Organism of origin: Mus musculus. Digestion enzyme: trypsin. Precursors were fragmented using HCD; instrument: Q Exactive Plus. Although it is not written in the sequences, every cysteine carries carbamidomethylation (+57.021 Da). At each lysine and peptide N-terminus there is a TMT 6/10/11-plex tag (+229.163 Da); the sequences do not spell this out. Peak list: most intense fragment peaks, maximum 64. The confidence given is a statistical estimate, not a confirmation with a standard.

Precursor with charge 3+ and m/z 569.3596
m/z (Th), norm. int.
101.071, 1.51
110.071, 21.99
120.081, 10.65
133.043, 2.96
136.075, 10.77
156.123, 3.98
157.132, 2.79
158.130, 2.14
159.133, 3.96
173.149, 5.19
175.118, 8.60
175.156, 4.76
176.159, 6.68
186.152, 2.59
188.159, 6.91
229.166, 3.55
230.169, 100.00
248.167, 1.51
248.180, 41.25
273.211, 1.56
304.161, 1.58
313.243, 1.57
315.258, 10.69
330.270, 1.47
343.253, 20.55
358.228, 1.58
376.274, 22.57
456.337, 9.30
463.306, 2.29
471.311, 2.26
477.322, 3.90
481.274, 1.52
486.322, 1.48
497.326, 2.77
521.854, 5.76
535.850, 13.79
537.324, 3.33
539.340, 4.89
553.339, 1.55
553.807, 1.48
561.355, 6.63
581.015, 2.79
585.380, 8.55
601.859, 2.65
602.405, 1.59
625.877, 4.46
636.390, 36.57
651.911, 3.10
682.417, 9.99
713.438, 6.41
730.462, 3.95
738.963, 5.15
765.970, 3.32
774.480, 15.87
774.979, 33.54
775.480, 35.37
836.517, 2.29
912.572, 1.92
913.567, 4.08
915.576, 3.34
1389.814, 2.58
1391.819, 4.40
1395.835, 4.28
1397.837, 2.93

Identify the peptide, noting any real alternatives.
LLEQKPYK, 90%

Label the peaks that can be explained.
{"376.274": "y1", "539.340": "y2", "636.390": "y3", "497.326": "y4²⁺", "561.355": "y5²⁺", "625.877": "y6²⁺", "682.417": "y7²⁺", "343.253": "b1", "456.337": "b2", "585.380": "b3", "713.438": "b4", "535.850": "b5²⁺", "315.258": "a1", "101.071": "Q immonium", "136.075": "Y immonium", "230.169": "intact tag"}

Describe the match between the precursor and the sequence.
Calc. m/z 569.3655, error -10.4 ppm.